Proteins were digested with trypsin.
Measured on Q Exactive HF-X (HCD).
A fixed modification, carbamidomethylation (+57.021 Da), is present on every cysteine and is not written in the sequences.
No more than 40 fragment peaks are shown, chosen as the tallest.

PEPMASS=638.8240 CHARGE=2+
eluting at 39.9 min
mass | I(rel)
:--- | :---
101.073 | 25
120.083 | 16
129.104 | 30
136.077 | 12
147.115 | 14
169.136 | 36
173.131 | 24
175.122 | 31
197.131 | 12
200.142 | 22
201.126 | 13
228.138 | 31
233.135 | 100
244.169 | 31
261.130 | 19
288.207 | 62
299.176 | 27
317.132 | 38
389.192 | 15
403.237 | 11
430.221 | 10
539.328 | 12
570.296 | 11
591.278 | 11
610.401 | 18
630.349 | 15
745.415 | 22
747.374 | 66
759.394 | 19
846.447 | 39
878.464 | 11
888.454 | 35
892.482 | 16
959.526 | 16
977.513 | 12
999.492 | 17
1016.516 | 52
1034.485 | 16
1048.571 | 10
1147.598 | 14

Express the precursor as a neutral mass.
1275.633 Da, from (m/z − 1.00728) × 2.

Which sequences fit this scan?
M(+15.99)IQEENLDIR
Assignment confidence: firm

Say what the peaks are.
101.073	imm Q
175.122	y1
197.131	b2-CH4SO
233.135	a2
261.130	b2
288.207	y2
389.192	b3
403.237	y3
888.454	y7
999.492	y8-NH3
1016.516	y8
Probably mixed in: MGQLVGVEASER (2+), giving b3 317.132, b4 430.221, y5 591.278, y7 747.374, y8 846.447, y9 959.526